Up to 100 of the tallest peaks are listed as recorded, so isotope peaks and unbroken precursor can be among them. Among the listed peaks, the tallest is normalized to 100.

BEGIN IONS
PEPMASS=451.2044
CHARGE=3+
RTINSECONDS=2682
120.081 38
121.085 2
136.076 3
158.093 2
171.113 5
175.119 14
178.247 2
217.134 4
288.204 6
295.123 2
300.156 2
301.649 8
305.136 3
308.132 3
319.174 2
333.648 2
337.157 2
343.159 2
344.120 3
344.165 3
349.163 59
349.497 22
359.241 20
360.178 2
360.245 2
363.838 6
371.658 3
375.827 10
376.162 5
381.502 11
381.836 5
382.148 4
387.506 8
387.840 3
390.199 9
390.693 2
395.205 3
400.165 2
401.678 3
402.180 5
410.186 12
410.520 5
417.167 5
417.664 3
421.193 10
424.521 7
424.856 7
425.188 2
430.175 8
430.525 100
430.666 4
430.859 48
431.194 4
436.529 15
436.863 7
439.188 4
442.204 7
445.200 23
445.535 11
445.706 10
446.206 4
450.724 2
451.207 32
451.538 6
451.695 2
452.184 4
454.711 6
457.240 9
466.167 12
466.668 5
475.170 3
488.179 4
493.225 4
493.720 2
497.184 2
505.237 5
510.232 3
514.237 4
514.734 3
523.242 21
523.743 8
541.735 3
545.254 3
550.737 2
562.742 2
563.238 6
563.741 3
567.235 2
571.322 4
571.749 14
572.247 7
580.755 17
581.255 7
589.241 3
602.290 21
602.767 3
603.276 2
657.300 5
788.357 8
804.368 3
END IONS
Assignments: [(175.119, "y_1 +R"), (288.204, "y_2 +L"), (359.241, "y_3 +A"), (571.322, "y_5 +PD"), (545.254, "y_9^2+"), (363.838, "y_9^3+"), (602.767, "y_10^2+ +D"), (402.180, "y_10^3+"), (400.165, "b_3 +FDH"), (497.184, "b_8^2+"), (589.241, "b_10^2+ +AL"), (158.093, "y_1-NH3"), (457.240, "y_4-NH3"), (382.148, "b_3-H2O"), (430.666, "b_7-H2O^2+"), (488.179, "b_8-H2O^2+"), (445.200, "prec-H2O^3+"), (451.207, "prec^3+"), (300.156, "int DAL"), (120.081, "immonium F"), (121.085, "immonium F isotope"), (360.245, "y_3 isotope"), (445.535, "prec-H2O^3+ isotope"), (451.538, "prec^3+ isotope")]
Putative peptide: FDHELTPDALR plus a calcium ion in place of two protons (+37.947 Da), site not determined
Posterior probability: 90%

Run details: Source organism: Moorella thermoacetica ATCC 39073. Recorded for this sample: strain: ATCC 39073. The sample was digested using trypsin. Instrument: Orbitrap Fusion Lumos (fragmentation by HCD).